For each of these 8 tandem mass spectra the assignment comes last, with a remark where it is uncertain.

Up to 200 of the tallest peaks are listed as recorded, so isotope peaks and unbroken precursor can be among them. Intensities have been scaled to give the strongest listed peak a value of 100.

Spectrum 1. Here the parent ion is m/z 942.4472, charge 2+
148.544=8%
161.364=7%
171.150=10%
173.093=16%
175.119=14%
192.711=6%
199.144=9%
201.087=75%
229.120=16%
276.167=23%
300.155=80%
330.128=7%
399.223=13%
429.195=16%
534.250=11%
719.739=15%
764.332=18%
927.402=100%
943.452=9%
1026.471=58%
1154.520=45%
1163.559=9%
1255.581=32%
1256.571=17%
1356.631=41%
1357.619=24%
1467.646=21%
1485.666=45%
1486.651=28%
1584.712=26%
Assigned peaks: [(175.12, "y1 +R"), (276.17, "y2 +T"), (534.25, "y4 +EE"), (764.33, "y6 +TE"), (927.40, "y7 +Y"), (1026.47, "y8 +V"), (1154.52, "y9 +Q"), (1255.58, "y10 +T"), (1356.63, "y11 +T"), (1485.67, "y12 +E"), (1584.71, "y13 +V"), (201.09, "b2 +AE"), (300.16, "b3 +V"), (399.22, "b4 +V"), (1467.65, "y12-H2O"), (173.09, "a2"), (171.15, "int. VV-CO"), (199.14, "int. VV"), (229.12, "int. EV")]
Putative IDs:
1. AEVVETTQVYTEEETR (very strong, 99%)

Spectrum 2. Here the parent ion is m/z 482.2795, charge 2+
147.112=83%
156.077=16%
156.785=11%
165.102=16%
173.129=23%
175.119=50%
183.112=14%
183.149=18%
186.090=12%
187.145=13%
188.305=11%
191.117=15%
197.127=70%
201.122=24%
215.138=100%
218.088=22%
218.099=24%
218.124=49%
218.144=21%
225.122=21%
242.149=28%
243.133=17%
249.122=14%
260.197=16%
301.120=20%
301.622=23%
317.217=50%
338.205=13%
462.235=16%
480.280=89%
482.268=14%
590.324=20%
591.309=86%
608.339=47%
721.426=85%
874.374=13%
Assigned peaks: [(147.11, "y1 +K"), (260.20, "y2 +L"), (317.22, "y3 +G"), (480.28, "y4 +Y"), (608.34, "y5 +Q"), (721.43, "y6 +L"), (243.13, "b2 +EL"), (591.31, "y5-NH3"), (225.12, "b2-H2O"), (338.21, "b3-H2O"), (215.14, "a2"), (242.15, "int. LQ"), (462.24, "int. LQYG")]
Putative IDs:
1. ELLQYGLK (very strong, 99%)

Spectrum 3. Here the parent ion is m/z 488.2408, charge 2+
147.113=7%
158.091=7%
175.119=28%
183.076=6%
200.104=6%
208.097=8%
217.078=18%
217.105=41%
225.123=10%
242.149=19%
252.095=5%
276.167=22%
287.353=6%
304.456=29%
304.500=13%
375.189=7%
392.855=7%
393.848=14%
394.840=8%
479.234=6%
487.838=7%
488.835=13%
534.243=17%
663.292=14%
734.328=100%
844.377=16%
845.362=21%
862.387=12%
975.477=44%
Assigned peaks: [(175.12, "y1 +R"), (276.17, "y2 +T"), (663.29, "y5 +EEE"), (734.33, "y6 +A"), (862.39, "y7 +Q"), (242.15, "b2 +LQ"), (158.09, "y1-NH3"), (844.38, "y7-H2O"), (845.36, "y7-NH3"), (225.12, "b2-NH3"), (479.23, "prec-H2O++"), (975.48, "prec"), (200.10, "int. QA")]
Putative IDs:
1. LQAEEETR (strong, 95%)

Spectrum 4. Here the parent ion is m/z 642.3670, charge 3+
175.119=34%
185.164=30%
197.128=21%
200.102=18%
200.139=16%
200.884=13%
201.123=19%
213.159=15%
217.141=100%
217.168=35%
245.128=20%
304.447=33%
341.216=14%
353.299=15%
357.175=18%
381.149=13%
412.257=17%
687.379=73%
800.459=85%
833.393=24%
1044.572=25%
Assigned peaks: [(175.12, "y1 +R"), (687.38, "y6"), (800.46, "y7 +I"), (200.14, "b2 +AK")]
Putative IDs:
1. AKGNLSLLEQAIALQAER (weak, 60%)

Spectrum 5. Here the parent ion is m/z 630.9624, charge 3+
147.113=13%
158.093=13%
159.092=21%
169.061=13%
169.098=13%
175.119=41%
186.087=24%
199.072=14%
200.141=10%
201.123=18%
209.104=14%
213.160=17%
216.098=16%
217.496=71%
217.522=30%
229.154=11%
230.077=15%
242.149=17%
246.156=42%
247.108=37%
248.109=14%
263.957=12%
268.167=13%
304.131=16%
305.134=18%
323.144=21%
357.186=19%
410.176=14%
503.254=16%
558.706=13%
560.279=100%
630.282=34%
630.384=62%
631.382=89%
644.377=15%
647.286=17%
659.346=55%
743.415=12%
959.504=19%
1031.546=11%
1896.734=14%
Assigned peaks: -
Putative IDs: unidentified

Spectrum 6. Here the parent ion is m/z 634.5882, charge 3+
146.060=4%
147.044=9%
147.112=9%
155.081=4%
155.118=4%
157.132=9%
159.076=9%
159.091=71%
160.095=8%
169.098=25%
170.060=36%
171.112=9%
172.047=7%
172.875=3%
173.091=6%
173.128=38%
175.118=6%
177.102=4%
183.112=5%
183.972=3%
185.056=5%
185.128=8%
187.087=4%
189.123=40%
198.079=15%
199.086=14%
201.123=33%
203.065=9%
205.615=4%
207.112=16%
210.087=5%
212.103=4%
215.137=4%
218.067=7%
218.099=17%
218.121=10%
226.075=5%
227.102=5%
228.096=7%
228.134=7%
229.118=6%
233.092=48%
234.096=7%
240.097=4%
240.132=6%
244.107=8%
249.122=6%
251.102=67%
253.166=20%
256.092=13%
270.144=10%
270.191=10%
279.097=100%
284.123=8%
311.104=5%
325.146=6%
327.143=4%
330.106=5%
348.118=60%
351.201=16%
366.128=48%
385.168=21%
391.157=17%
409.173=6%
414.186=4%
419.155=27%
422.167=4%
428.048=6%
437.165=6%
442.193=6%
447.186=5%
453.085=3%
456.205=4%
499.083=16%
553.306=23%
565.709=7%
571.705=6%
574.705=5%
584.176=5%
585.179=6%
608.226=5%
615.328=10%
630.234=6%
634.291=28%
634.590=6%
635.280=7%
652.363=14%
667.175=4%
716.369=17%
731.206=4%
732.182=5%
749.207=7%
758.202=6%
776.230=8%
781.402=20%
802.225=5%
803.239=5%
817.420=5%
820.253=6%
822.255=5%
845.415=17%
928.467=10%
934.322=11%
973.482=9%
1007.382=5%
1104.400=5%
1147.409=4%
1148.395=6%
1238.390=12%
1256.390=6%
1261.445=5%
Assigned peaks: -
Putative IDs: unknown

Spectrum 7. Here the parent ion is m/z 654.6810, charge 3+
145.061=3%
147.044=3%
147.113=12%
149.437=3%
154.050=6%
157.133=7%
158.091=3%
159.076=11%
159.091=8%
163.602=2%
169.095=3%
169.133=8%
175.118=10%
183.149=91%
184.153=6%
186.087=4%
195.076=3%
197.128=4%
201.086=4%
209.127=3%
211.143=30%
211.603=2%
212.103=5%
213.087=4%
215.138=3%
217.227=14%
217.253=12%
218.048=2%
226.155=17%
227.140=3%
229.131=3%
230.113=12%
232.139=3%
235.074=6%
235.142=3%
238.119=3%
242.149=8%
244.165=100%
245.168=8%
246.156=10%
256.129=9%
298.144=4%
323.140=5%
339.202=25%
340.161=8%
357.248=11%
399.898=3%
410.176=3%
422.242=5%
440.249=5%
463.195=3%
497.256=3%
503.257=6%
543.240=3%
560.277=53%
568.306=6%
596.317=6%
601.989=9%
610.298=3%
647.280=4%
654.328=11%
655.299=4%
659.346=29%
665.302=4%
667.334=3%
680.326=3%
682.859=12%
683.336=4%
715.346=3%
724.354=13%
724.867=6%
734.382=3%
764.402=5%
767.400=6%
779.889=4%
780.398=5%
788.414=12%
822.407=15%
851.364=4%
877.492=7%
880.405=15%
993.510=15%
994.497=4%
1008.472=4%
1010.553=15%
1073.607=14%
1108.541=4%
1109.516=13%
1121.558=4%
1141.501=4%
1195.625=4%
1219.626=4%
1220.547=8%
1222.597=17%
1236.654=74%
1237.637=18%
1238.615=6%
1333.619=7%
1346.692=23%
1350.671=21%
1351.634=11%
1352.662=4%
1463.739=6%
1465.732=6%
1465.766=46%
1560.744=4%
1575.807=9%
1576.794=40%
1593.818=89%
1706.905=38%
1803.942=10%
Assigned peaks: [(147.11, "y1 +K"), (244.17, "y2 +P"), (357.25, "y3 +L"), (1010.55, "y9"), (1236.65, "y11 +PE"), (682.86, "y12++ +Q"), (1465.77, "y13 +T"), (1593.82, "y14 +Q"), (1706.91, "y15 +I"), (1803.94, "y16 +P"), (601.99, "y16+++"), (159.08, "b2 +SA"), (256.13, "b3 +P"), (226.16, "y2-H2O"), (227.14, "y2-NH3"), (1219.63, "y11-NH3"), (1346.69, "y12-H2O"), (724.87, "y13-NH3++"), (1575.81, "y14-H2O"), (1576.79, "y14-NH3"), (788.41, "y14-H2O++"), (238.12, "b3-H2O"), (169.10, "int. AP"), (183.15, "int. PI-CO"), (201.09, "int. EA"), (211.14, "int. PI"), (212.10, "int. QT-H2O"), (230.11, "int. QT"), (242.15, "int. IQ"), (339.20, "int. PIQ"), (440.25, "int. PIQT"), (568.31, "int. PIQTQ"), (184.15, "int. PI-CO isotope"), (245.17, "y2 isotope")]
Putative IDs:
1. SAPIQTQPEARPEAELPK (very strong, 99%)

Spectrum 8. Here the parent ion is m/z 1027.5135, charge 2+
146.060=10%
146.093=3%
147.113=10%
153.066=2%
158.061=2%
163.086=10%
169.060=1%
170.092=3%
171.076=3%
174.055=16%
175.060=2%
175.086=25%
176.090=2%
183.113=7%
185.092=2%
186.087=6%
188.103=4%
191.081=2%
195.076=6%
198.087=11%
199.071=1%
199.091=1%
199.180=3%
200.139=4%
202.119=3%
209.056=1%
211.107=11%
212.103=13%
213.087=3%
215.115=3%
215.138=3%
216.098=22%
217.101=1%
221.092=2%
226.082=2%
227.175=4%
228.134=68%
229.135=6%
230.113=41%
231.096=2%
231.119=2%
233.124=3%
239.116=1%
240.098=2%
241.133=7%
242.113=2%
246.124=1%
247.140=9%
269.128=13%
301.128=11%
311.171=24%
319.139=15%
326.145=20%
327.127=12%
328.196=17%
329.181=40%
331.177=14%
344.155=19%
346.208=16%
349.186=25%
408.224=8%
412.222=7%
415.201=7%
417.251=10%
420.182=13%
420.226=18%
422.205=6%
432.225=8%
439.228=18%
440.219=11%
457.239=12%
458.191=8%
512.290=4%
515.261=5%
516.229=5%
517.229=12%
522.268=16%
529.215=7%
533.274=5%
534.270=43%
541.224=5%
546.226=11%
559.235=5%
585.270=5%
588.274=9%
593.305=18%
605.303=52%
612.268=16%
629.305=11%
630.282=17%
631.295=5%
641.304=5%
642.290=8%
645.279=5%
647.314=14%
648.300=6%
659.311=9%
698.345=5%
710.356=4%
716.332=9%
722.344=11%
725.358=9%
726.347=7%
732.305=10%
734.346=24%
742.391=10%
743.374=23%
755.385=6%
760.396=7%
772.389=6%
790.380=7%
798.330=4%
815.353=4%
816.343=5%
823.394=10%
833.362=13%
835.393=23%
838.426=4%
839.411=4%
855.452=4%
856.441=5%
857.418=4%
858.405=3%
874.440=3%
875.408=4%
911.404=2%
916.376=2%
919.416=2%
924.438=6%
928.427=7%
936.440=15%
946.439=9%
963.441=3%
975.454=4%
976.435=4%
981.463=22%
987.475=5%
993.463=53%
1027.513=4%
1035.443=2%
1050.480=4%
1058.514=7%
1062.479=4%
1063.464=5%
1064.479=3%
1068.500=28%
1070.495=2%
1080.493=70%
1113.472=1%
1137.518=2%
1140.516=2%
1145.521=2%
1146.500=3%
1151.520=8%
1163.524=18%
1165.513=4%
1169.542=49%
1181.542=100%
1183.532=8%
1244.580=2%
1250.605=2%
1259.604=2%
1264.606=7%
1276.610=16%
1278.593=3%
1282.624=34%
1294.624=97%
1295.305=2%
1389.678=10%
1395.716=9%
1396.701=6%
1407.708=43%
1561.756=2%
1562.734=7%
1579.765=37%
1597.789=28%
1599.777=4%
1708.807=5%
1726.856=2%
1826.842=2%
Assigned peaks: [(147.11, "y1 +K"), (798.33, "y6"), (1282.62, "y11"), (1395.72, "y12 +I"), (698.35, "y12++"), (1597.79, "y14 +MA"), (457.24, "b4"), (588.27, "b5 +M"), (659.31, "b6 +A"), (772.39, "b7 +I"), (1264.61, "y11-H2O"), (725.36, "y13-NH3++"), (1579.77, "y14-H2O"), (790.38, "y14-H2O++"), (239.12, "b2-H2O"), (240.10, "b2-NH3"), (439.23, "b4-H2O"), (440.22, "b4-NH3"), (641.30, "b6-H2O"), (642.29, "b6-NH3"), (755.39, "b7-NH3"), (1027.51, "prec++")]
Putative IDs:
1. QQTVMAIATKIALQM[+15.9949]NC[+45.9877]K (weak, 40%)
2. DNPRASSPSRTIQQENPR with an M+1 precursor (very weak, 10%)
3. QTQVMAIATKIALQM[+15.9949]NC[+45.9877]K (very weak, 5%)

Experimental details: The sample under study is from Homo sapiens. Digest: trypsin. These spectra were measured on Q Exactive HF. The peak lists were processed by MaxQuant, which moves fragments of known charge to their 1+ m/z.